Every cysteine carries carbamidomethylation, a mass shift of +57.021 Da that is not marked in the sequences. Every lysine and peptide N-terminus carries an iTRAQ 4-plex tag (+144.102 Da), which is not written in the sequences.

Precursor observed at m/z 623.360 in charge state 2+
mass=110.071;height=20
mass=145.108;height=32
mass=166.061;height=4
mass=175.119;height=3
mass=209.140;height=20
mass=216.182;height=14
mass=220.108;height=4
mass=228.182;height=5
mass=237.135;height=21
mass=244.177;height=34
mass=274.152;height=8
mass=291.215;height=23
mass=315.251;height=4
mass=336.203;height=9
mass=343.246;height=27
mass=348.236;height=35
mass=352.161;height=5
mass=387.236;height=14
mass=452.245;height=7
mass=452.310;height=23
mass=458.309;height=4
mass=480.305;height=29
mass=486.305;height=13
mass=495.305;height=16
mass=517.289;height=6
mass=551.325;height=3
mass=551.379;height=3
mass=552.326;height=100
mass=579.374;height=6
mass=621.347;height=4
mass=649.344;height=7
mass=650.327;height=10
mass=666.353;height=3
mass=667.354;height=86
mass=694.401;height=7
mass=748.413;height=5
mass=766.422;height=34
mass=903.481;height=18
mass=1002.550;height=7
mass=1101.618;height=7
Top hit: VVHVN[Deamidated]GFGK
Match probability: 99%
Mods: deamidation on N5 | Molecular formula: C52[13C]6H92N14[15N]2O14 | Calculated mass: 1244.7121 Da | Share of listed intensity explained: 87% | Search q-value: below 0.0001 | From protein: Dihydrolipoyl dehydrogenase, mitochondrial (Dld, O08749) | Residues: 147-155 | Species: Mus musculus | Observed mass: 1244.705 Da
Marked peaks: immonium H (110.071), tag ion (145.108), internal VH-CO (209.140), a1 (216.182), internal VH (237.135), b1 (244.177), y1 (291.215), a2 (315.251), internal VHV (336.203), b2 (343.246), y2 (348.236), internal HVN[Deamidated] (352.161), y7^2 (452.245), a3 (452.310), b3 (480.305), y3 (495.305), a4 (551.379), y4 (552.326), b4 (579.374), y5-NH3 (650.327), y5 (667.354), b5 (694.401), y6 (766.422), y7 (903.481), y8 (1002.550)

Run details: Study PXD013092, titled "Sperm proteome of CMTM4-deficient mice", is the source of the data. The sample was obtained from Mus musculus. Conditions of this sample: material: sperm; itraq mix: Cmtm4 knockout and wild type. The peptides come from proteins digested with trypsin. MS used: Q Exactive.